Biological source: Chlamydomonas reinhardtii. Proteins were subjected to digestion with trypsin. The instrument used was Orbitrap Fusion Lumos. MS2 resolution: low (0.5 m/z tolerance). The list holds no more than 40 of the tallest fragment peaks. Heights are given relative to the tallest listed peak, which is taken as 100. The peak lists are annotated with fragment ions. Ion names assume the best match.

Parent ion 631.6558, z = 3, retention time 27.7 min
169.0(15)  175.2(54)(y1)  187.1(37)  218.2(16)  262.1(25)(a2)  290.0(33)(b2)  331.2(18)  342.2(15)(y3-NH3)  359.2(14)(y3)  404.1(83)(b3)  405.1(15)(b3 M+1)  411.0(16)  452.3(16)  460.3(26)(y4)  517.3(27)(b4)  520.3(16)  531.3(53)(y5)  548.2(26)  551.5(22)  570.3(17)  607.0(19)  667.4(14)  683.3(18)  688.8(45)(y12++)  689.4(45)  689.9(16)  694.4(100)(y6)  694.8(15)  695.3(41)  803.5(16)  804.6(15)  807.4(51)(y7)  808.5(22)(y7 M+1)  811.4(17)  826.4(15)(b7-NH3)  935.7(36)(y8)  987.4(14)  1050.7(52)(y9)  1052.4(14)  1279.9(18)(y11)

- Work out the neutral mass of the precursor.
  1891.946 Da. Working: subtract the proton mass 1.00728 from the m/z, then multiply by 3.

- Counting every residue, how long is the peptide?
  16 residues.

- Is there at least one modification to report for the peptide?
  Yes, namely carbamidomethylation on C1.

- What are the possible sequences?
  {"C(cam)ENLPTKDQLYATIAR": "secure"}

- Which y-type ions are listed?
  y1, y3, y4, y5, y6, y7, y8, y9, y11 and y12.

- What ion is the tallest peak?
  That peak, m/z 694.4, is y6: the last 6 residues (YATIAR), charge 1+.